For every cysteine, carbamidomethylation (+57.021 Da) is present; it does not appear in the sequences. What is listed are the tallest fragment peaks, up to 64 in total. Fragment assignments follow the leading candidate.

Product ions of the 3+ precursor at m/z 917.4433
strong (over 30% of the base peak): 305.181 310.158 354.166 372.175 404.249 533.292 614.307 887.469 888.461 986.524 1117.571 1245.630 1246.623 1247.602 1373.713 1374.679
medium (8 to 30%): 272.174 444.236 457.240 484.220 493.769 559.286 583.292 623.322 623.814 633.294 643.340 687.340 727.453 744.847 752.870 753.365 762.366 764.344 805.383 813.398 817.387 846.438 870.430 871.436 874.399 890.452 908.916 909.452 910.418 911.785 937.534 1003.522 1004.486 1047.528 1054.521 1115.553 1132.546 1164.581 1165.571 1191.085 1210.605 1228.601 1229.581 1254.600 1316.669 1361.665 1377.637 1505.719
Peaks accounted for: y3+ +ASK 305.181 | y4+ +V 404.249 | y5+ +E 533.292 | y6+ +K[+226.0776] 887.469 | y6++ 444.236 | y7+ +V 986.524 | y7++ 493.769 | y8+ +M 1117.571 | y8++ 559.286 | y9+ +Q 1245.630 | y9++ 623.322 | y10+ +A 1316.669 | y11+ +G 1373.713 | y11++ 687.340 | y12++ +M 752.870 | y14++ +EN 874.399 | y20++ 1254.600 | b3+ +EIE 372.175 | b5+ +LE 614.307 | b8+ +NKF 1003.522 | b9+ +E 1132.546 | b11+ +NM 1377.637 | b13+ +GA 1505.719 | b13++ 753.365 | b14++ +Q 817.387 | y6-NH3+ 870.430 | b3-H2O+ 354.166 | b10-H2O+ 1228.601 | b10-NH3+ 1229.581 | b13-NH3++ 744.847 | precursor-NH3+++ 911.785 | internal K[+226.0776]E 484.220 | internal VK[+226.0776]E 583.292 | y6-NH3+ iso1 871.436 | y9+ iso1 1246.623
Interpretation: EIELENKFENMGAQMVK[+226.0776]EVASK
Est. probability: 0.90
Explained intensity: 65%
Bond coverage: 15 of 21
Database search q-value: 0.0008
From protein: Chaperonin GroEL 2 (groEL2, Q1D2S1)
Protein positions: 58-79
Neutral mass: 2749.308 Da
Order taken from the database: E1-I2, L4-E5, N6-F8, A20-K22

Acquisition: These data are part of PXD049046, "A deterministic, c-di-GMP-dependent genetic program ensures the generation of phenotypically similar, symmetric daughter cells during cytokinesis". The sample material stems from Myxococcus xanthus. Sample conditions: material: cells; treatment: biotin 100 µM and cephalexin 35 µg/ml; time: 4 h; medium: 1% CTT liquid medium; extract: streptavidin enrichment of biotinylated proteins, on-bead tryptic digest. Proteolysis was carried out with trypsin. Instrument: Orbitrap Exploris 480 (fragmentation by HCD).